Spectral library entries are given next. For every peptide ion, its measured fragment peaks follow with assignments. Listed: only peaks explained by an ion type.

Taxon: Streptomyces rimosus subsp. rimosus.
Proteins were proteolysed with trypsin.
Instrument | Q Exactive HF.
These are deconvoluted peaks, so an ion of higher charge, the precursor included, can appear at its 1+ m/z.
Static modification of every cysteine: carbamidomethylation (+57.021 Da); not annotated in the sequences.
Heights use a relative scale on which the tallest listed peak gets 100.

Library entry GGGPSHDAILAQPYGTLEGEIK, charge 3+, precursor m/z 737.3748
157.134[3] int AI-CO
185.129[6] int AI
199.181[2] int IL-CO
200.103[6] int AQ
215.139[1] int TL
227.175[2] int IL
233.129[12] int PY-CO
243.134[3] int LE
260.197[6] y2
261.123[4] int PY
300.156[1] int DAI
313.187[2] int LAQ
316.115[1] int EGE
318.145[3] int PYG
419.194[3] int PYGT
429.202[1] int LEGE
446.262[10] y4
465.221[1] a6
493.216[3] b6
557.295[1] y5-H2O
575.306[8] y5
608.243[4] b7
608.814[4] y11-H2O++
651.283[3] a8
679.279[18] b8
688.391[8] y6
764.370[21] a9
774.354[5] b9-H2O
789.437[6] y7
792.364[61] b9
828.451[2] y8-H2O
846.455[31] y8
877.454[12] a10
887.440[2] b10-H2O
905.448[36] b10
948.492[3] a11
958.468[2] b11-H2O
976.486[30] b11
1009.522[21] y9
1076.554[2] a12
1087.528[1] b12-NH3
1088.561[9] y10-H2O
1104.546[18] b12
1106.574[100] y10
1217.608[8] y11-NH3
1305.664[1] y12
Chance of being right: 0.99

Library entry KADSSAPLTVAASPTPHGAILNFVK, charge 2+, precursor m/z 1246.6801
312.191[3] int PLT
315.167[7] b3
361.135[3] int ADSS
393.252[6] y3
402.202[2] b4
471.224[2] b5-H2O
489.232[3] b5
507.297[8] y4
532.278[8] a6
542.257[13] b6-H2O
553.337[3] int PLTVAA
560.269[43] b6
620.379[11] y5
733.472[4] y6
742.415[3] a8
753.384[3] b8-NH3
770.409[11] b8
853.443[4] b9-H2O
861.521[11] y8
871.455[12] b9
942.522[3] a10
952.520[9] b10-H2O
970.523[23] b10
998.573[2] y9
1041.561[12] b11
1095.636[29] y10
1112.600[13] b12
1115.587[2] b23-NH3++
1173.620[8] b24++
1199.631[23] b13
1237.689[8] precursor-H2O++
1293.736[49] y12
1379.715[2] b15-H2O
1380.763[41] y13
1451.796[16] y14
1504.841[3] y15-H2O
1522.841[55] y15
1621.911[10] y16
1631.853[3] b17
1722.976[10] y17
1872.988[11] b20
1916.087[5] y19-NH3
1933.098[100] y19
1986.074[5] b21
2004.151[3] y20
2100.124[14] b22
2247.203[14] b23
2346.268[13] b24
Chance of being right: 0.99

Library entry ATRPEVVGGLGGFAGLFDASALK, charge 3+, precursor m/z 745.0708
171.113[5] int GL
177.103[6] int GF-CO
191.118[3] int FA-CO
201.124[3] y4-NH3++
205.097[4] int GF
214.119[2] int VGG
219.113[3] int FA
227.103[6] int PE
228.135[4] int GGL
229.118[3] int EV
242.150[3] int AGL
260.197[7] y2
262.119[7] int GGF
263.101[2] int FD
276.135[4] int GFA
285.157[3] int GGLG
326.171[5] int PEV
329.193[5] b3
331.235[8] y3
333.156[3] int GGFA
334.139[2] int FDA
343.198[3] int ASAL
345.140[3] int DASA
418.268[13] y4
425.239[2] int PEVV
461.253[3] y9++
489.306[19] y5
555.291[6] b5
604.331[21] y6
612.329[4] b13-H2O++
654.357[17] b6
725.428[6] a7
751.400[51] y7
753.426[22] b7
810.449[15] b8
839.474[7] a9
849.455[2] b9-H2O
864.483[18] y8
867.470[90] b9
921.506[91] y9
952.561[22] a10
980.553[34] b10
992.544[57] y10
1009.586[3] a11
1019.567[2] b11-H2O
1037.577[33] b11
1066.602[9] a12
1076.588[4] b12-H2O
1094.597[100] b12
1139.614[14] y11
1196.635[12] y12
1213.669[15] a13
1241.668[16] b13
1253.656[23] y13
1312.699[3] b14
1351.712[3] b15-H2O
1369.725[13] b15
Chance of being right: 0.99

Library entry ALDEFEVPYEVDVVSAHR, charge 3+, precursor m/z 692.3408
157.134[29] a2
169.098[4] int VS-H2O
175.119[8] y1
185.129[12] b2
187.108[1] int VS
197.129[2] int VP
201.124[4] int LD-CO
215.103[1] int VD
217.082[4] int DE-CO
229.119[5] int LD
233.129[13] int PY-CO
245.077[16] int DE
249.124[4] int EF-CO
259.108[3] int EF-H2O
261.125[11] int PY
277.119[20] int EF
293.114[2] int YE
300.156[9] b3
312.179[3] y2
344.146[1] int EVD
358.162[2] int LDE
374.134[1] int DEF-H2O
376.188[3] int FEV
383.217[3] y3
388.151[3] int EFE-H2O
390.167[14] int PYE
392.145[10] int DEF
401.203[2] a4
406.162[4] int EFE
429.200[3] b4
470.249[13] y4
489.236[5] int EVPY
521.190[9] int DEFE
558.257[2] b5-H2O
569.317[17] y5
576.266[1] b5
587.799[2] y10++
604.262[8] int PYEVD
668.385[16] y6
703.332[3] int PYEVDV
705.312[2] b6
783.412[27] y7
804.380[2] b7
882.481[20] y8
993.511[3] y9-H2O
1011.525[21] y9
1174.588[13] y10
1253.630[3] y11-H2O
1254.616[2] y11-NH3
1271.641[100] y11
1370.711[10] y12
Chance of being right: 0.99